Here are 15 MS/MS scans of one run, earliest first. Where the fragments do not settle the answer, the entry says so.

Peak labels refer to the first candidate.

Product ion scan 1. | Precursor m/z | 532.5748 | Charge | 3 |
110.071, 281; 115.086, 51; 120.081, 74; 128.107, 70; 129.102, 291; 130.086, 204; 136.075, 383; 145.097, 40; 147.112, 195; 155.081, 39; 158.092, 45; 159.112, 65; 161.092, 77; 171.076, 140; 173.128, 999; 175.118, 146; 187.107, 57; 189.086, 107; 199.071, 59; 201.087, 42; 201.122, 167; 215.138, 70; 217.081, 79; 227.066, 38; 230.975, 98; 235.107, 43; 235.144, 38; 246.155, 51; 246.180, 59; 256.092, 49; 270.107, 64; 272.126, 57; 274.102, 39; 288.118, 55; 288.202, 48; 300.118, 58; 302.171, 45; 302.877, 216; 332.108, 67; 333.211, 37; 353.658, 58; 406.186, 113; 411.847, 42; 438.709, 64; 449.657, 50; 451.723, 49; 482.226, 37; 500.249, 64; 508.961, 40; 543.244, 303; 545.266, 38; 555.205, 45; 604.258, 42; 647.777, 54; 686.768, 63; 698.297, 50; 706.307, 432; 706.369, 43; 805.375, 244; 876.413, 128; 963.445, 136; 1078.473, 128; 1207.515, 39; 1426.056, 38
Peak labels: y1 (175.118), y2 (246.155), y3 (406.186), y4 (543.244), y4 2+ (272.126), y5 (706.307), y5 2+ (353.658), y6 (805.375), y7 (876.413), y7 2+ (438.709), y8 (963.445), y8 2+ (482.226), y9 (1078.473), y10 (1207.515), y10 2+ (604.258), y11 2+ (647.777), y12 2+ (698.297), b2 (201.122), b3 (302.171), y1-NH3 (158.092), a2 (173.128), int(TS-CO) (161.092), int(TS-H2O) (171.076), int(TS) (189.086), int(SE-H2O) (199.071), int(LT) (215.138), int(SE) (217.081), int(DSA-H2O) (256.092), int(DSA) (274.102), int(SED) (332.108), imm(H) (110.071), imm(Y) (136.075)
Candidate peptides:
#1 SLTSEDSAVYHC[+57.0215]AR, favoured, 75%
#2 none of these, outside chance, 25%

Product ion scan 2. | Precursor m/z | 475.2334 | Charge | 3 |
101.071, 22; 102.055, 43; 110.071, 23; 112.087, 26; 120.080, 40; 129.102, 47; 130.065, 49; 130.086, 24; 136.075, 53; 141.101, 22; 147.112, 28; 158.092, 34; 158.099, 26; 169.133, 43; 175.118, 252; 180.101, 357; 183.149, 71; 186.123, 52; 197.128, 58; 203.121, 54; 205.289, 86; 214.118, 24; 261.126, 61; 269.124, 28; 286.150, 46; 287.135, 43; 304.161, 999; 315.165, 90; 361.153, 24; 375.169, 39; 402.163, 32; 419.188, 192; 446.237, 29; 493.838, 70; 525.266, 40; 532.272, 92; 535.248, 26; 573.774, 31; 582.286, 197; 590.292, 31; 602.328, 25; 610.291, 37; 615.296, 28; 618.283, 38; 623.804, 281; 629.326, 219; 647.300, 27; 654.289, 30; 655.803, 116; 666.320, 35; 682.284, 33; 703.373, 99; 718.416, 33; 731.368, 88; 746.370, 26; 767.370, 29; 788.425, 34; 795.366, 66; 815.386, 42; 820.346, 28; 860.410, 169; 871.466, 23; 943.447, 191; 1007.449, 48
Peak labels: nothing assigned
Candidate peptides: not identified

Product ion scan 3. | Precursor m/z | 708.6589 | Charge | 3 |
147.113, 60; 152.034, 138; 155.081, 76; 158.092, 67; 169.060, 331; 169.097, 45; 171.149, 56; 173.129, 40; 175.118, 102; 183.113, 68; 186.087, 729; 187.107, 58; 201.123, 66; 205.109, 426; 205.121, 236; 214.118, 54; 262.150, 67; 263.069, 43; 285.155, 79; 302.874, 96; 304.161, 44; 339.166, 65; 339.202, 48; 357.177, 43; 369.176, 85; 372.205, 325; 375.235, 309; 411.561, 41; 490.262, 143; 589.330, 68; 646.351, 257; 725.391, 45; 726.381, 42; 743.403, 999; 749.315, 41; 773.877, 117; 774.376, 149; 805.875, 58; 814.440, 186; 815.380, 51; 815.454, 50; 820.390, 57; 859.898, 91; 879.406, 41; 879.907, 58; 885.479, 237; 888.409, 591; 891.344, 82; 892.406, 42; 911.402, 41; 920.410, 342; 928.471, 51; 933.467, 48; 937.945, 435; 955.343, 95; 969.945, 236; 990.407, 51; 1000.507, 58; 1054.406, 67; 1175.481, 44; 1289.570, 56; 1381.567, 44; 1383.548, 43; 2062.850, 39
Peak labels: y1 (175.118), y2 (262.150), y3 (375.235), y4 (490.262), y5 (589.330), y6 (646.351), y7 (743.403), y7 2+ (372.205), y8 (814.440), y9 (885.479), y10 (1000.507), y15 2+ (805.875), y18 2+ (920.410), y19 2+ (969.945), b2 (186.087), b3 (285.155), b14 (1381.567), y7-H2O (725.391), y7-NH3 (726.381), y15-CH4SO 2+ (773.877), y18-CH4SO 2+ (888.409), y18-H2O 2+ (911.402), y19-CH4SO 2+ (937.945), b2-NH3 (169.060), a2 (158.092), int(PG) (155.081), int(AP) (169.097), int(LS-CO) (173.129), int(LS-H2O) (183.113), int(LS) (201.123), int(VN) (214.118), int(M[+15.9949]D) (263.069), int(PGVD) (369.176), y15-CH4SO 2+ M+1 (774.376)
Candidate peptides:
#1 GQVGGDVNVEM[+15.9949]DAAPGVDLSR + a sodium ion in place of a proton (+21.982 Da) (site open), probable, 90%

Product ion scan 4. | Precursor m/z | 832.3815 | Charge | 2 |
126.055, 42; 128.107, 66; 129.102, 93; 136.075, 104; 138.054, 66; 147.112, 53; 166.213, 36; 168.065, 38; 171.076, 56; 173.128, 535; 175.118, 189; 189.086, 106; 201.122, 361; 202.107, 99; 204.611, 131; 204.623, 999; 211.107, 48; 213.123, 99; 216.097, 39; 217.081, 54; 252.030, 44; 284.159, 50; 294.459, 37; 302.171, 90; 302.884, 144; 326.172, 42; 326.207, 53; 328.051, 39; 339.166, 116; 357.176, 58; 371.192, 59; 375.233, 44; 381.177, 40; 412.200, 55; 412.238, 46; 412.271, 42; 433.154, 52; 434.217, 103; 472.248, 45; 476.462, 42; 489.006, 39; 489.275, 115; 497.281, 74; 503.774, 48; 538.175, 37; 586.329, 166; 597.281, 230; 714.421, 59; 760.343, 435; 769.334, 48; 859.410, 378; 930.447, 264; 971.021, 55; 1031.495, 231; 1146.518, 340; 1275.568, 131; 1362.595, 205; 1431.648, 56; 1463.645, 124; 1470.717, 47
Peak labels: nothing assigned
Candidate peptides: unknown

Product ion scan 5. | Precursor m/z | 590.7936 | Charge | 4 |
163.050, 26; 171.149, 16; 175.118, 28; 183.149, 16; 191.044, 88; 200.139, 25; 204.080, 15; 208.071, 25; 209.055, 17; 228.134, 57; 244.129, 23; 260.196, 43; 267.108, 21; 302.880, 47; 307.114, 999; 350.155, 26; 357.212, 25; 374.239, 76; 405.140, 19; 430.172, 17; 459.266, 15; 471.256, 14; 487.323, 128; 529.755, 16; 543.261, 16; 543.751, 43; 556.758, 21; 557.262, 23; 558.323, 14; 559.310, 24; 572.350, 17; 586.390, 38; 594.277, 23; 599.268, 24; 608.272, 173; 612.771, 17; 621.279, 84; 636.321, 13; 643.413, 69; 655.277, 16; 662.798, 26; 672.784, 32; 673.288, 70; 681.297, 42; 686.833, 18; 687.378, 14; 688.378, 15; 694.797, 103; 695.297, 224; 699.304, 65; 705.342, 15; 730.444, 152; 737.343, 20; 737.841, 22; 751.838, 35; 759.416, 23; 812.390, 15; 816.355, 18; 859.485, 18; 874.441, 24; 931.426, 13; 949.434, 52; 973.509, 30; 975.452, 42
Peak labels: y2 (260.196), y3 (374.239), y4 (487.323), y5 (586.390), y6 (643.413), y7 (730.444), y8 (859.485), b6 (699.304), b6 2+ (350.155), b7 (812.390), b8 (975.452), b9 2+ (556.758), b10 2+ (621.279), b11 2+ (694.797), y3-NH3 (357.212), b6-H2O (681.297), b10-NH3 2+ (612.771), int(SGV) (244.129), int(YHE) (430.172), b9 2+ M+1 (557.262)
Candidate peptides:
#1 [+26.0157]-TREGNDLYHEM[+15.9949]IESGVINLK, favoured, 80%
#2 none of these, outside chance, 20%

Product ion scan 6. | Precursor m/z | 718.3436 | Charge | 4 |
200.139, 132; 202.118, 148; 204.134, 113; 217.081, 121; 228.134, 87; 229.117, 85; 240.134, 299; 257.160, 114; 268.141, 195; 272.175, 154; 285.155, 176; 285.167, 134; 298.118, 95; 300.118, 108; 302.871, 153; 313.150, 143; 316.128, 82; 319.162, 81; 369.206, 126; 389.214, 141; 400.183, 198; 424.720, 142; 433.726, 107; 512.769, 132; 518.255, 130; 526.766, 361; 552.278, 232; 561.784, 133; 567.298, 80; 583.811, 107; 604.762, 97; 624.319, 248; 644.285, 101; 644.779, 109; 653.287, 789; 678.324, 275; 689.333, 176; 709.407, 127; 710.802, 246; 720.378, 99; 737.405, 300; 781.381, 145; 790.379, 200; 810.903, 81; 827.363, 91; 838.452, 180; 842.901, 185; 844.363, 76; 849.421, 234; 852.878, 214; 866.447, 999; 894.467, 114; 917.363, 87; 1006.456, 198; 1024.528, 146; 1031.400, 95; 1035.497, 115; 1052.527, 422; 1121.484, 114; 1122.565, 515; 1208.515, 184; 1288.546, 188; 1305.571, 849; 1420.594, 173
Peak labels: y3 (389.214), y4 (552.278), b2 (285.167), b5 (567.298), b6 (624.319), b7 (737.405), b7 2+ (369.206), b8 (866.447), b8 2+ (433.726), b9 (1052.527), b9 2+ (526.766), y2-H2O (257.160), b2-NH3 (268.141), b7-NH3 (720.378), b8-NH3 (849.421), b8-H2O 2+ (424.720), b9-NH3 (1035.497), b9-NH3 2+ (518.255), a7 (709.407), a8 (838.452), a9 (1024.528)
Candidate peptides:
#1 QRPGQGLEWIGYINPSSGYTNYNQK, probable, 90%
Precursor mass error: -11.5 ppm
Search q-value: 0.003
Order not shown by the fragments: Q1-R2, P3-Q5, I10-N21, N23-K25

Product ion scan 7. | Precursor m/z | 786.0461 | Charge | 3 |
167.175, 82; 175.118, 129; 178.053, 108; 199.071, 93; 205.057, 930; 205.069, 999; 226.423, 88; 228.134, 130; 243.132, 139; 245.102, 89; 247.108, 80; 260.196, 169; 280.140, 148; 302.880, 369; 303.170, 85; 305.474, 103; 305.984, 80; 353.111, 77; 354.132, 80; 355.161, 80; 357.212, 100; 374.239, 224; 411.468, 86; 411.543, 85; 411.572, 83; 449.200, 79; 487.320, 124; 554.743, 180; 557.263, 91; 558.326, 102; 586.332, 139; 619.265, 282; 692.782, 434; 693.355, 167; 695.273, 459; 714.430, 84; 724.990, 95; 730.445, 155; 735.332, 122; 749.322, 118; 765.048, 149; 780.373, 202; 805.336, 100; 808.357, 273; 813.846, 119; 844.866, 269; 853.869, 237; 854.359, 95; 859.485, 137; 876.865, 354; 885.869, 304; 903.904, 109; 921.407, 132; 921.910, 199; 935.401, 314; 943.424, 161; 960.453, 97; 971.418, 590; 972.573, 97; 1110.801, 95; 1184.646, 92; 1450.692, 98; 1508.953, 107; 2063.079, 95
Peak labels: y2 (260.196), y3 (374.239), y4 (487.320), y7 (730.445), y8 (859.485), y9 (972.573), y12 2+ (693.355), b6 (695.273), b7 (808.357), b8 (971.418), b9 2+ (554.743), b10 2+ (619.265), b11 2+ (692.782), b12 2+ (749.322), b13 2+ (813.846), b15 2+ (885.869), b16 2+ (935.401), y3-NH3 (357.212), y11-CH4SO (1184.646), b13-NH3 2+ (805.336), b15-H2O 2+ (876.865), a8 (943.424), parent-NH3 3+ (780.373), int(IN) (228.134), int(IE) (243.132)
Candidate peptides:
#1 TREGNDLYHEM[+15.9949]IESGVINLK with a sodium ion in place of a proton (+21.982 Da); the site is not settled, probable, 90%

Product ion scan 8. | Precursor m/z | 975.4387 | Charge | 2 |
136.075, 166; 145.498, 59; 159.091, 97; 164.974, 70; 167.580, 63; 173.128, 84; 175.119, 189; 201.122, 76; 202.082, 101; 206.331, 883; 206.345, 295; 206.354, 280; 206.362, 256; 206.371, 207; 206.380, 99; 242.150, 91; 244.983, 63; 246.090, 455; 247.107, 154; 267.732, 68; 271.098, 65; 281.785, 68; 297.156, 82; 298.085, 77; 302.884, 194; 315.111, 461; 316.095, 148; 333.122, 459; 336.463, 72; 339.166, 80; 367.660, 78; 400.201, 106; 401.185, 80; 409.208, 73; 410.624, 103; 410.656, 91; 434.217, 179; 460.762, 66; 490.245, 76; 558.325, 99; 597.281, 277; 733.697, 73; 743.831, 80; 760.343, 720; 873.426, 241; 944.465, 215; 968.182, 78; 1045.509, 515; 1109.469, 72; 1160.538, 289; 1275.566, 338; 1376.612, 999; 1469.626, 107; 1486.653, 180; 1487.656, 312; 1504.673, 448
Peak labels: nothing assigned
Candidate peptides: no peptide assigned

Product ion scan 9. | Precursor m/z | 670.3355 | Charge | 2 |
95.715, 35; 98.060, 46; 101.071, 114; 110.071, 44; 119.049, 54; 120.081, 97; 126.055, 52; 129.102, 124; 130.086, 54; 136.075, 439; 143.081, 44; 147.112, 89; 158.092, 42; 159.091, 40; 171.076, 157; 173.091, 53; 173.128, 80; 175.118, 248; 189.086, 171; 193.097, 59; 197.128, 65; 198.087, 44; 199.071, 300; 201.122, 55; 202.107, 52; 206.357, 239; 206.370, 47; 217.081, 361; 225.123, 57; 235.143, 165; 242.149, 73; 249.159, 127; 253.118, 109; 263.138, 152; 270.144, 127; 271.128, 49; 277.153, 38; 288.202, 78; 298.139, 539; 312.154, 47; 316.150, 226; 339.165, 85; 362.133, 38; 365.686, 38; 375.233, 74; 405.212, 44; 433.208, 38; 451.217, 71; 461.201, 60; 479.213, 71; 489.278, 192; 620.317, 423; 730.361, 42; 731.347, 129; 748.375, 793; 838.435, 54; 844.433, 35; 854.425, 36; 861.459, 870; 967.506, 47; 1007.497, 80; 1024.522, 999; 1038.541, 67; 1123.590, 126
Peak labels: y1 (175.118), y2 (288.202), y3 (375.233), y4 (489.278), y5 (620.317), y6 (748.375), y7 (861.459), y8 (1024.522), y9 (1123.590), b2 (217.081), b3 (316.150), b4 (479.213), y1-NH3 (158.092), y6-H2O (730.361), y6-NH3 (731.347), y6-H2O 2+ (365.686), y7-NH3 (844.433), y8-NH3 (1007.497), b2-H2O (199.071), b3-H2O (298.139), b4-H2O (461.201), a2 (189.086), a4 (451.217), int(SL-CO) (173.128), int(SL) (201.122), int(VY-CO) (235.143), int(LQ) (242.149), int(YL-CO) (249.159), int(VY) (263.138), int(YL) (277.153), int(YLQ) (405.212), imm(Q) (101.071), imm(Y) (136.075)
Candidate peptides:
#1 [+42.0106]-SSVYLQMNSLR, favoured, 80%
#2 none of these, outside chance, 20%

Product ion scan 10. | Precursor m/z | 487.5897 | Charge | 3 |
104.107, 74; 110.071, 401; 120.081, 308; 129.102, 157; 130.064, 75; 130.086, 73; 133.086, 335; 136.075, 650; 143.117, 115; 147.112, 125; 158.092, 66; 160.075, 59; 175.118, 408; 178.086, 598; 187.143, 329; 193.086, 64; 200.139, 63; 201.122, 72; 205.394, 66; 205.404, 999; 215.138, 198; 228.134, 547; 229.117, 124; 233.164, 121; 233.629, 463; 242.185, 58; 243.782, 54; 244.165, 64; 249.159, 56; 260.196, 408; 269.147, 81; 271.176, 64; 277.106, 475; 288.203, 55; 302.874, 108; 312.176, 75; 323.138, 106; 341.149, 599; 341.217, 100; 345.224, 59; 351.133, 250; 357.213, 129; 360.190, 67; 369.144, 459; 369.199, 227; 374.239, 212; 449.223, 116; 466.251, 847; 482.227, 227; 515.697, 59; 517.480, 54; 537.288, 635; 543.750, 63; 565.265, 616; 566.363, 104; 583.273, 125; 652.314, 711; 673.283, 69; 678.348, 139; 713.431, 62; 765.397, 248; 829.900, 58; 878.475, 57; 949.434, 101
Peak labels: y1 (175.118), y2 (312.176), y3 (369.199), y4 (466.251), y4 2+ (233.629), y5 (537.288), y5 2+ (269.147), y6 (652.314), y7 (765.397), y8 (878.475), b2 (369.144), b3 (482.227), b4 (583.273), y1-NH3 (158.092), y4-NH3 (449.223), b2-H2O (351.133), b4-H2O (565.265), b5-H2O (678.348), a1 (178.086), a2 (341.149), int(IT-CO) (187.143), int(ID-CO) (201.122), int(IT) (215.138), int(ID) (229.117), imm(H) (110.071), imm(Y) (136.075)
Candidate peptides:
#1 [+42.0106]-YYITIIDAPGHR, probable, 90%
Precursor mass error: +0.9 ppm
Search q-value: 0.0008
Order not shown by the fragments: Y1-Y2

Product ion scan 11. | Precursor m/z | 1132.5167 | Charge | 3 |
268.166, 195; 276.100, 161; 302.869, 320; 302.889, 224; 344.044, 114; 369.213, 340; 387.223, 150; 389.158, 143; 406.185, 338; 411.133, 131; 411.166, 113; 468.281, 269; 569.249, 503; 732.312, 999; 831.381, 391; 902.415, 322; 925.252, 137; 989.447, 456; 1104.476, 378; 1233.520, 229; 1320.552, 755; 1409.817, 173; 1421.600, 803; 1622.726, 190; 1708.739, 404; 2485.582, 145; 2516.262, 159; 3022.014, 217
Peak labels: y3 (406.185), y4 (569.249), y5 (732.312), y6 (831.381), y7 (902.415), y8 (989.447), y9 (1104.476), y10 (1233.520), y11 (1320.552), y12 (1421.600), y15 (1708.739), b4 (387.223), y3-NH3 (389.158), b3-H2O (268.166), b4-H2O (369.213), b5-H2O (468.281), int(M[+15.9949]Q) (276.100)
Candidate peptides:
#1 ATLTVDTSSSTAYM[+15.9949]QLSSLTSEDSAVYYC[+57.0215]AR at M+1, probable, 90%
Order not shown by the fragments: A1-T4, V5-L16, S17-L19, C29-R31

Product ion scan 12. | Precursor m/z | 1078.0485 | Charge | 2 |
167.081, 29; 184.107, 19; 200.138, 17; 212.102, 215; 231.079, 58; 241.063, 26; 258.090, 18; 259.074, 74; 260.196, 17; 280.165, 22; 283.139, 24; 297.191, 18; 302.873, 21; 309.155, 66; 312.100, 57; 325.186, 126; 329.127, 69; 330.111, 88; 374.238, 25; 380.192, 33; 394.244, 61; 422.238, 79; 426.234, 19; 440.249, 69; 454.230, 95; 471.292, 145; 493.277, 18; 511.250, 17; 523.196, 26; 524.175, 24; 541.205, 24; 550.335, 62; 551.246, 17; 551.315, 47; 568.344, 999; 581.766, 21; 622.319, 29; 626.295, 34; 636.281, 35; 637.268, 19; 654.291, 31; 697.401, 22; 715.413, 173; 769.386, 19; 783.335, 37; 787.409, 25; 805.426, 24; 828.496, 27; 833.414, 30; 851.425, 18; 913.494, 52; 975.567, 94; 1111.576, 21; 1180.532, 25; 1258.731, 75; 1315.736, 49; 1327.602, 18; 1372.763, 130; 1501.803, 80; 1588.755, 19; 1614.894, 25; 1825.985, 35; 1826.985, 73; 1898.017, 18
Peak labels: y2 (260.196), y3 (374.238), y4 (471.292), y5 (568.344), y6 (715.413), y7 (828.496), y8 (975.567), y11 (1258.731), y12 (1315.736), y13 (1372.763), y14 (1501.803), y15 (1614.894), y17 (1826.985), y18 (1898.017), b2 (258.090), b3 (329.127), b5 (541.205), b6 (654.291), b7 (783.335), b12 (1180.532), b13 (1327.602), y5-NH3 (551.315), b5-H2O (523.196), b5-NH3 (524.175), b6-H2O (636.281), b6-NH3 (637.268), a6 (626.295), int(PN-CO) (184.107), int(PN) (212.102), int(PPN) (309.155), int(PNI) (325.186), int(PPNI) (422.238)
Candidate peptides:
#1 C[+57.0215]PAPN[+0.9840]LEGGPSVFIFPPNIK, outside chance, 30%
#2 none of these, favoured, 70%

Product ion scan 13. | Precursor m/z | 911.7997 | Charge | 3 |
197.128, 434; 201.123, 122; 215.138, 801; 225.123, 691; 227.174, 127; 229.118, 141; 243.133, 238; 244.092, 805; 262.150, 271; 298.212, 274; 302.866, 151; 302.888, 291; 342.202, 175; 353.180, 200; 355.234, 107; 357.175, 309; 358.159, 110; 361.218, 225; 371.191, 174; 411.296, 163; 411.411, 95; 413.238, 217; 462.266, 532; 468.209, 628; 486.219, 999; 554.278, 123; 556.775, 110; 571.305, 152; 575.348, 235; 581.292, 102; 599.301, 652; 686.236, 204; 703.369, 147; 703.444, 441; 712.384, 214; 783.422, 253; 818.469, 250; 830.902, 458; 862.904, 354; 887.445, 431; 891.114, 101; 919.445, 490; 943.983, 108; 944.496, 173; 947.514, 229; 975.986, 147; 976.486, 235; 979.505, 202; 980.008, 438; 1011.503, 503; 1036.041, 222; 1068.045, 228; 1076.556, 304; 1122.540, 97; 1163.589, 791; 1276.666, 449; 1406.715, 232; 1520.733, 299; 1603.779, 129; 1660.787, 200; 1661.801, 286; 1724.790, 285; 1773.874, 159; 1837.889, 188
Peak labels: y2 (262.150), y3 (361.218), y4 (462.266), y5 (575.348), y6 (703.444), y7 (818.469), y8 (947.514), y9 (1076.556), y10 (1163.589), y11 (1276.666), y13 (1520.733), y15 (1724.790), y15 2+ (862.904), y16 (1837.889), y16 2+ (919.445), y17 2+ (975.986), y18 2+ (1011.503), y19 2+ (1068.045), b2 (243.133), b3 (371.191), b4 (486.219), b5 (599.301), b6 (712.384), b7 (783.422), y14-CH4SO (1603.779), y15-CH4SO (1660.787), y15-CH4SO 2+ (830.902), y16-CH4SO (1773.874), y16-CH4SO 2+ (887.445), y17-CH4SO 2+ (943.983), y18-CH4SO 2+ (979.505), y19-CH4SO 2+ (1036.041), b2-H2O (225.123), b3-H2O (353.180), b4-H2O (468.209), b5-H2O (581.292), a2 (215.138), a5 (571.305), int(LS) (201.123), int(II) (227.174), int(DI) (229.118), int(QD) (244.092), int(IIA) (298.212), int(DII) (342.202), int(AILG) (355.234), int(LQD) (357.175), int(DEL) (358.159), int(IIAI) (411.296), int(DIIA) (413.238), y17 2+ M+1 (976.486), y18-CH4SO 2+ M+1 (980.008), y15-CH4SO M+1 (1661.801)
Candidate peptides:
#1 [+42.0106]-SLQDIIAILGM[+15.9949]DELSEEDKLTVSR, probable, 85%
#2 none of these, outside chance, 15%
Precursor mass error: -0.6 ppm
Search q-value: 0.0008
Order not shown by the fragments: S1-L2, G10-M11, D12-E13, S23-R24

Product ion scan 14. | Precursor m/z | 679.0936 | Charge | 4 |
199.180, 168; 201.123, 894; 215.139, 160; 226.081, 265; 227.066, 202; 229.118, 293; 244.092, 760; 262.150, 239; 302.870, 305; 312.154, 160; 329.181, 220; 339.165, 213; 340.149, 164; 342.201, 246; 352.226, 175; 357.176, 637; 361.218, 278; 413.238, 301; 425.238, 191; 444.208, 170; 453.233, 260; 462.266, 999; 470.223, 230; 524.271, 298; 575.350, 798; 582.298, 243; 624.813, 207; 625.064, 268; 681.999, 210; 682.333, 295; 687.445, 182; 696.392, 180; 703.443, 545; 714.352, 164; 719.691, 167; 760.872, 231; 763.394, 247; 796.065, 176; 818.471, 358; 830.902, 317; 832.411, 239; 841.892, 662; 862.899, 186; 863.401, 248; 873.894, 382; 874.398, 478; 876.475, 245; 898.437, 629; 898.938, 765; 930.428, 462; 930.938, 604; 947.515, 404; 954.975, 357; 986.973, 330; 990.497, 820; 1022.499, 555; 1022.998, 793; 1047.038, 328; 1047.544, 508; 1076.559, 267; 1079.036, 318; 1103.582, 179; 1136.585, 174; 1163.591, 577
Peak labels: y2 (262.150), y3 (361.218), y4 (462.266), y5 (575.350), y6 (703.443), y6 2+ (352.226), y7 (818.471), y8 (947.515), y9 (1076.559), y10 (1163.591), y10 2+ (582.298), y12 2+ (714.352), y15 2+ (873.894), y16 2+ (930.428), y17 2+ (986.973), y18 2+ (1022.499), y18 3+ (681.999), y19 2+ (1079.036), y19 3+ (719.691), b2 (201.123), b3 (329.181), b4 (444.208), y15-CH4SO 2+ (841.892), y16-CH4SO 2+ (898.437), y17-CH4SO 2+ (954.975), y18-CH4SO 2+ (990.497), y19-CH4SO 2+ (1047.038), b3-NH3 (312.154), int(DII) (342.201), int(LQD) (357.176), int(DIIA) (413.238), y18 3+ M+1 (682.333), y15 2+ M+1 (874.398), y16-CH4SO 2+ M+1 (898.938), y16 2+ M+1 (930.938), y18 2+ M+1 (1022.998), y19-CH4SO 2+ M+1 (1047.544)
Candidate peptides:
#1 SLQDIIAILGM[+15.9949]DELSEEDKLTVSR plus a sodium ion in place of a proton (+21.982 Da), site not determined, probable, 90%

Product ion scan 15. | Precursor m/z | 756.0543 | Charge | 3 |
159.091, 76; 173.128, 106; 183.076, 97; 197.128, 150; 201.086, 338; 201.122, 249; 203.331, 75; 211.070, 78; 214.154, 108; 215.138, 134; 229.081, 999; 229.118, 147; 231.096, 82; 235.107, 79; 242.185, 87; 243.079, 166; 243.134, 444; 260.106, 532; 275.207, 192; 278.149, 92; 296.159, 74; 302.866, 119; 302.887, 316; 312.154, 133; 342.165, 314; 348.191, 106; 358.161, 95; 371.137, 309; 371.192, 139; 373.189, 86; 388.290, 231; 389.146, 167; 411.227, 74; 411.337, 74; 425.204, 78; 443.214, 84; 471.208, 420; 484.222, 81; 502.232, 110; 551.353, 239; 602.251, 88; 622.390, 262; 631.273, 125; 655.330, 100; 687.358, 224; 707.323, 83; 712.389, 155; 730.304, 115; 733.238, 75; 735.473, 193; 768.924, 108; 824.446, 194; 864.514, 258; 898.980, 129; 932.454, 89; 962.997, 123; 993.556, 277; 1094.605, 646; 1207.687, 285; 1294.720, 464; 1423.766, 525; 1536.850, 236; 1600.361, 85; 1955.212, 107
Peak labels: y2 (275.207), y3 (388.290), y4 (551.353), y5 (622.390), y6 (735.473), y7 (864.514), y8 (993.556), y9 (1094.605), y10 (1207.687), y11 (1294.720), y12 (1423.766), y12 2+ (712.389), y13 (1536.850), y13 2+ (768.924), y16 2+ (962.997), b2 (229.081), b3 (342.165), b4 (471.208), b5 (602.251), b6 (730.304), y14-NH3 2+ (824.446), b2-H2O (211.070), a2 (201.086), a4 (443.214), int(SL-CO) (173.128), int(LT-H2O) (197.128), int(SL) (201.122), int(LT) (215.138), int(DL) (229.118), int(TE) (231.096), int(AY) (235.107), int(LK) (242.185), int(LE) (243.134), int(MQ) (260.106), int(LAY) (348.191), int(DLE) (358.161), int(EMQ-H2O) (371.137), int(QIE) (371.192), int(MQI) (373.189), int(EMQ) (389.146), int(LEMQ) (502.232)
Candidate peptides:
#1 [+42.0106]-ADLEMQIESLTEELAYLKK, probable, 85%
#2 none of these, outside chance, 15%
Precursor mass error: -1.7 ppm
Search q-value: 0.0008
Order not shown by the fragments: A1-D2

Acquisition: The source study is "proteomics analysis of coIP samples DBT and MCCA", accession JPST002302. organism=Mus musculus. Sample conditions: genotype: wild type; treatment: IgG control pull-down. Protease for the digest: trypsin. The spectra come from Q Exactive, and fragmentation was by HCD.